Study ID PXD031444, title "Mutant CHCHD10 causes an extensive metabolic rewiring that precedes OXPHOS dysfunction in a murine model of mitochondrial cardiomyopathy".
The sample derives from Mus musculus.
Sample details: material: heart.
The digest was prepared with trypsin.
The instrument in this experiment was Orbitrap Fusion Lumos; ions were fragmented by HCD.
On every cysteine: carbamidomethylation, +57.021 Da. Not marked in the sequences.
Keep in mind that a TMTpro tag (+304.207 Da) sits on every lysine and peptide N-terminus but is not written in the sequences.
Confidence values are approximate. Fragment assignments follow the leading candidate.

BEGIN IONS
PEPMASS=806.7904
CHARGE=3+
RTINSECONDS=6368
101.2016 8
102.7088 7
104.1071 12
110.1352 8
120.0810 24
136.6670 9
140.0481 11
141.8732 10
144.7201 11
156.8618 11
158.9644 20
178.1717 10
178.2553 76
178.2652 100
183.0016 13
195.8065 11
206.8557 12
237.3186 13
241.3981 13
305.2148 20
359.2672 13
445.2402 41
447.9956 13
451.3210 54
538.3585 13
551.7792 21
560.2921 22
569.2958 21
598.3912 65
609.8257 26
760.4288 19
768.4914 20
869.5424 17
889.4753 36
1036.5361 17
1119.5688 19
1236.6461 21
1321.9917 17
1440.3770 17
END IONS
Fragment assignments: {"y1": 451.3210, "y2": 598.3912, "y4": 768.4914, "y5": 869.5424, "b4": 760.4288, "b5": 889.4753, "b6": 1036.5361, "b8": 1236.6461, "b7-H2O": 1119.5688, "imm(F)": 120.0810, "cleaved tag": 305.2148}
Ranking:
1. LNNNEFTVLEATGIFK, probability 99%
PTMs: only the fixed ones
Calculated monoisotopic mass: 2417.3452 Da
Error: +1.7 ppm
Cleavages seen: 8 of 15
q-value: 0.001
Protein: Slit homolog 2 protein (Slit2, Q9R1B9)
Position in protein: 532-547
Taxon: Mus musculus
Observed mass: 2417.349 Da
Order taken from the database: L1-N4, T7-V8, L9-A11, G13-I14